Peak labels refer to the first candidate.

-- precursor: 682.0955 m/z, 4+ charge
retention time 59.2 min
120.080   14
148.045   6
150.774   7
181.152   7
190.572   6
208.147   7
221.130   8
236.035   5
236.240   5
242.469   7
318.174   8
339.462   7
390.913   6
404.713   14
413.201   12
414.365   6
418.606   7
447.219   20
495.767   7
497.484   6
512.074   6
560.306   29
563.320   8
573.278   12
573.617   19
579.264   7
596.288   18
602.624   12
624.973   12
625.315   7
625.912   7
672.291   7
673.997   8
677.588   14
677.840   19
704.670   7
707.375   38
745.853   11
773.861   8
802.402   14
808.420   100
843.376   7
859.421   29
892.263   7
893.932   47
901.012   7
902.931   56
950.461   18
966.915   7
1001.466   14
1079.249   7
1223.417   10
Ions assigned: 318.17 y3 +NGK; 447.22 y4 +E; 560.31 y5 +L; 707.38 y6 +F; 808.42 y7 +T; 404.71 y7++; 413.20 b4; 745.85 b14++; 802.40 b15++ +I; 859.42 b16++ +N; 573.28 b16+++; 902.93 b17++ +S; 495.77 y9-H2O++; 893.93 b17-H2O++; 950.46 b18-H2O++; 677.59 precursor-H2O++++; 677.84 precursor-NH3++++; 120.08 immonium F; 573.62 b16+++ iso1
Best match: SPDIVQAYDHHLGGINSITFLENGK
Confidence: 0.90
Other possibilities: none found
Mods: none
Calculated mass: 2724.3507 Da
Explained intensity: 65%
Bonds covered: 10 of 24
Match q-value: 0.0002
Source protein: Pre-mRNA-processing factor 17 (prp17, O43071)
Species: Schizosaccharomyces pombe
Stretches of unproven order: S1-I4, V5-G14, N23-K25

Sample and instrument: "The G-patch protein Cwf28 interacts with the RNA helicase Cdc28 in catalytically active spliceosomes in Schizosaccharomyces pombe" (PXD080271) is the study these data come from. Organism(s): Schizosaccharomyces pombe. The study asks which proteins associate with the essential fission yeast G-patch protein Cwf28, to place it within the spliceosome. Native Cwf28-containing complexes were isolated by tandem affinity purification from a TAP-tagged strain and identified by LC-MS/MS. Two biological replicates were each measured in technical duplicate, with no control pulldown. Experimental condition: strain: h- cwf28-TAP::KanMX4; genotype: Cwf28 C-terminally TAP-tagged; material: tandem affinity purification eluate from cells; treatment: bait: Cwf28-TAP; medium: YE + 5S, 32 °C; extract: tandem affinity purification, tryptic digest. The peptides result from digestion with trypsin. Tandem mass spectra were obtained on LTQ Orbitrap Elite by means of HCD fragmentation.